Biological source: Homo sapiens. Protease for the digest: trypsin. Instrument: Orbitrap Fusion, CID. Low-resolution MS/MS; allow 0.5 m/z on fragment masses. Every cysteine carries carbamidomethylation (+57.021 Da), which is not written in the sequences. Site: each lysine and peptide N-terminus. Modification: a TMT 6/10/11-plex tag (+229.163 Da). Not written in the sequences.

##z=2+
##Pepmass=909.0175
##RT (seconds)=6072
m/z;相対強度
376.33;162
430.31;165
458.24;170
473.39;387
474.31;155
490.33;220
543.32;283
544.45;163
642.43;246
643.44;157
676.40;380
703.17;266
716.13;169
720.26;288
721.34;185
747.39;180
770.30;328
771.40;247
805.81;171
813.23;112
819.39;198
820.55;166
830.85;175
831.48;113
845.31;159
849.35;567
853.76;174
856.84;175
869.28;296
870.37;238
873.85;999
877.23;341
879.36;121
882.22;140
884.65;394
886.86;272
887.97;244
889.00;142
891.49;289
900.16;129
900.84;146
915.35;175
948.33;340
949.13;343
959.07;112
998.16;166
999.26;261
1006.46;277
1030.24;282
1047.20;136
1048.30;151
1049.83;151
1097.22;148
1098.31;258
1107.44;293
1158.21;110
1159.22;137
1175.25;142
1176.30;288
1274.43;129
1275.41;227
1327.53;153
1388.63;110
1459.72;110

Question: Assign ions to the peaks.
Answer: 376.33: y1, 430.31: b2, 473.39: y2, 474.31: y2+i, 543.32: b3, 642.43: b4, 703.17: y4-NH3, 720.26: y4, 770.30: b5, 819.39: y5, 869.28: b6, 900.16: precursor-H2O²⁺, 948.33: y6, 1274.43: y9, 1327.53: b10-NH3

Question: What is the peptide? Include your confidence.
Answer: EALVQVEVSCPK [confident, 99%]

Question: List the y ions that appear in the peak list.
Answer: y1, y2, y4, y5, y6 and y9.